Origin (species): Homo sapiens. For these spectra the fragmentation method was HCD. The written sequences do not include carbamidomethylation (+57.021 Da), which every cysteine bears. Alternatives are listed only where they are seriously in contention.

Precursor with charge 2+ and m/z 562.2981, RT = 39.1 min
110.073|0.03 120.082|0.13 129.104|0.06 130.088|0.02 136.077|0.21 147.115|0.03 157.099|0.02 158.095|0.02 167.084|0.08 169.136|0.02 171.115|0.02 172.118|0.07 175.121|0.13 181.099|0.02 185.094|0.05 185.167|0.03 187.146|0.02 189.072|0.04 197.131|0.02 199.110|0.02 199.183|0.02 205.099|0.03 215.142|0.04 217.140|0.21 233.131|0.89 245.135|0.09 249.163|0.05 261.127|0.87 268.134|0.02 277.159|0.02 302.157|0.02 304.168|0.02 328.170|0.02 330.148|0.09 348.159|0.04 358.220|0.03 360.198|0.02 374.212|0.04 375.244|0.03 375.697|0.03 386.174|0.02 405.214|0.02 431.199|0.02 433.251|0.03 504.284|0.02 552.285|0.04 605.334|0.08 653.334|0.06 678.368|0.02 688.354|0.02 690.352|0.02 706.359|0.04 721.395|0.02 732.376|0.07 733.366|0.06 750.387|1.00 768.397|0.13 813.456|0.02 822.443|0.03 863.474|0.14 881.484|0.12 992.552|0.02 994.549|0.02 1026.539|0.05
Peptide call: PYIPTFTER
Reliability: 99%
Other possibilities: none found
Monoisotopic mass: 1122.5710 Da; Explained intensity: 69%; Organism: Homo sapiens; Order not shown by the fragments: none
Annotation:
110.073|0.03(n/a) 120.082|0.13(F immonium) 129.104|0.06(n/a) 130.088|0.02(n/a) 136.077|0.21(Y immonium) 147.115|0.03(n/a) 157.099|0.02(n/a) 158.095|0.02(y1-NH3) 167.084|0.08(n/a) 169.136|0.02(n/a) 171.115|0.02(int(PT-CO)) 172.118|0.07(n/a) 175.121|0.13(y1) 181.099|0.02(int(PT-H2O)) 185.094|0.05(n/a) 185.167|0.03(n/a) 187.146|0.02(n/a) 189.072|0.04(n/a) 197.131|0.02(n/a) 199.110|0.02(int(PT)) 199.183|0.02(n/a) 205.099|0.03(n/a) 215.142|0.04(n/a) 217.140|0.21(n/a) 233.131|0.89(a2) 245.135|0.09(n/a) 249.163|0.05(int(YI-CO)) 261.127|0.87(b2) 268.134|0.02(y4-NH3^2) 277.159|0.02(int(YI)) 302.157|0.02(n/a) 304.168|0.02(y2) 328.170|0.02(n/a) 330.148|0.09(n/a) 348.159|0.04(n/a) 358.220|0.03(n/a) 360.198|0.02(n/a) 374.212|0.04(b3) 375.244|0.03(n/a) 375.697|0.03(y6^2) 386.174|0.02(n/a) 405.214|0.02(y3) 431.199|0.02(n/a) 433.251|0.03(n/a) 504.284|0.02(n/a) 552.285|0.04(y4) 605.334|0.08(n/a) 653.334|0.06(y5) 678.368|0.02(n/a) 688.354|0.02(n/a) 690.352|0.02(n/a) 706.359|0.04(n/a) 721.395|0.02(n/a) 732.376|0.07(y6-H2O) 733.366|0.06(y6-NH3) 750.387|1.00(y6) 768.397|0.13(n/a) 813.456|0.02(n/a) 822.443|0.03(n/a) 863.474|0.14(y7) 881.484|0.12(n/a) 992.552|0.02(n/a) 994.549|0.02(n/a) 1026.539|0.05(y8)